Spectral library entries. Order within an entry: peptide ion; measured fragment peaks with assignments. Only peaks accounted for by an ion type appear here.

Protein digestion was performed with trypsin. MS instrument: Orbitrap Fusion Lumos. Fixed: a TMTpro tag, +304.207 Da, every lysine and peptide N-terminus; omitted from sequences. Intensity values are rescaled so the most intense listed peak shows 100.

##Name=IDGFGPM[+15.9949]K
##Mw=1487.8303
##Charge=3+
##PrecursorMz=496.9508
Peak                 ProductMz            RelativeIntensity %  label
-----------------------------------------------------------------------------------
1                    120.081              42                   immonium F
2                    245.095              5                    PM[+15.9949] internal
3                    267.682              13                   y2-CH4SO²⁺
4                    299.681              6                    y2²⁺
5                    305.213              25                   tag ion
6                    316.208              40                   y3-CH4SO²⁺
7                    344.719              12                   y4-CH4SO²⁺
8                    348.207              80                   y3²⁺
9                    376.718              11                   y4²⁺
10                   390.303              14                   a1
11                   418.297              23                   b1
12                   451.319              100                  y1
13                   491.279              5                    precursor-NH3³⁺
14                   533.323              39                   b2
15                   534.358              49                   y2-CH4SO
16                   562.352              7                    a3
17                   590.345              100                  b3
18                   598.353              38                   y2
19                   631.408              18                   y3-CH4SO
20                   688.431              12                   y4-CH4SO
21                   695.405              6                    y3
22                   709.419              42                   a4
23                   737.415              29                   b4
24                   752.427              5                    y4
25                   766.436              3                    a5
26                   794.435              46                   b5
How sure: secure, 99%

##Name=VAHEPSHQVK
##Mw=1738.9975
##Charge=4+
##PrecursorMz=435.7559
Peak                 ProductMz            RelativeIntensity %  label
-----------------------------------------------------------------------------------
1                    110.071              100                  immonium H
2                    305.215              34                   tag ion
3                    306.693              18                   b3²⁺
4                    371.215              18                   b4²⁺
5                    404.282              26                   b1
6                    430.570              27                   b9³⁺
7                    451.320              51                   y1
8                    475.320              67                   b2
9                    550.389              30                   y2
10                   612.380              7                    b3
11                   660.354              6                    y9-NH3²⁺
12                   661.422              4                    y3-NH3
13                   678.448              9                    y3
14                   741.423              11                   b4
15                   925.514              2                    b6
16                   926.513              2                    b6 13C
How sure: secure, 99%

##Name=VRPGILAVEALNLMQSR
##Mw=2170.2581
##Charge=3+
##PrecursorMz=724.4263
Peak                 ProductMz            RelativeIntensity %  label
-----------------------------------------------------------------------------------
1                    175.119              33                   y1
2                    228.134              17                   LN internal
3                    262.150              11                   y2
4                    280.695              16                   b2²⁺
5                    300.154              7                    AVE internal
6                    349.218              11                   b4-NH3²⁺
7                    373.182              18                   y3-NH3
8                    390.209              14                   y3
9                    404.282              15                   b1
10                   405.759              15                   b5-NH3²⁺
11                   462.299              15                   b6-NH3²⁺
12                   462.804              15                   b6-NH3²⁺ 13C
13                   470.816              23                   b6²⁺
14                   497.821              14                   b7-NH3²⁺
15                   504.224              8                    y4-NH3
16                   506.333              43                   b7²⁺
17                   521.249              42                   y4
18                   543.357              16                   b2-NH3
19                   555.869              45                   b8²⁺
20                   620.389              100                  b9²⁺
21                   634.333              31                   y5
22                   655.907              98                   b10²⁺
23                   697.429              31                   b4-NH3
24                   712.450              64                   b11²⁺
25                   748.374              63                   y6
26                   769.470              75                   b12²⁺
27                   769.971              95                   b12²⁺ 13C
28                   810.511              30                   b5-NH3
29                   826.010              16                   b13²⁺
30                   826.513              24                   b13²⁺ 13C
31                   861.456              40                   y7
32                   875.987              9                    y16-NH3²⁺
33                   876.485              12                   y16-NH3²⁺ 13C
34                   932.495              71                   y8
35                   1061.536             58                   y9
36                   1110.733             7                    b8
37                   1160.612             33                   y10
38                   1231.646             37                   y11
39                   1239.775             8                    b9
40                   1240.776             10                   b9 13C
41                   1310.808             8                    b10
42                   1344.726             10                   y12
43                   1345.725             15                   y12 13C
44                   1611.883             33                   y15
45                   1612.880             43                   y15 13C
How sure: secure, 99%

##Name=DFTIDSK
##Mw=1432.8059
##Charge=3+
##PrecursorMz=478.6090
Peak                 ProductMz            RelativeIntensity %  label
-----------------------------------------------------------------------------------
1                    120.080              12                   immonium F
2                    175.071              6                    DS-CO internal
3                    201.123              2                    ID-CO internal
4                    203.065              2                    DS internal
5                    226.163              1                    y1²⁺
6                    229.118              5                    ID internal
7                    269.679              4                    y2²⁺
8                    305.213              10                   tag ion
9                    318.187              2                    y3-H2O²⁺
10                   330.166              2                    TID internal
11                   420.240              63                   b1
12                   451.319              50                   y1
13                   520.339              3                    y2-H2O
14                   538.351              55                   y2
15                   539.313              15                   a2
16                   567.308              71                   b2
17                   635.366              19                   y3-H2O
18                   640.360              18                   a3
19                   650.345              57                   b3-H2O
20                   653.377              67                   y3
21                   668.356              100                  b3
22                   748.451              2                    y4-H2O
23                   753.445              3                    a4
24                   763.430              1                    b4-H2O
25                   766.457              4                    y4
26                   781.441              3                    b4
27                   896.469              4                    b5
How sure: secure, 99%

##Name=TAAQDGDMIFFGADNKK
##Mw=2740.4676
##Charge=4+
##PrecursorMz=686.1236
Peak                 ProductMz            RelativeIntensity %  label
-----------------------------------------------------------------------------------
1                    120.080              18                   immonium F
2                    244.092              6                    QD internal
3                    267.148              8                    FF-CO internal
4                    288.082              19                   DGD internal
5                    295.143              4                    FF internal
6                    305.214              7                    tag ion
7                    406.261              14                   b1
8                    416.140              8                    QDGD internal
9                    451.319              22                   y1
10                   477.298              36                   b2
11                   499.335              25                   y3²⁺
12                   548.335              55                   b3
13                   556.849              25                   y4²⁺
14                   592.366              18                   y5²⁺
15                   620.877              90                   y6²⁺
16                   676.393              46                   b4
17                   694.411              58                   y7²⁺
18                   767.945              68                   y8²⁺
19                   791.420              11                   b5
20                   824.491              9                    y9²⁺
21                   848.443              3                    b6
22                   945.461              4                    b7-H2O
23                   963.467              100                  b7
24                   1066.519             4                    a8
25                   1094.508             51                   b8
26                   1207.591             7                    b9
How sure: secure, 98%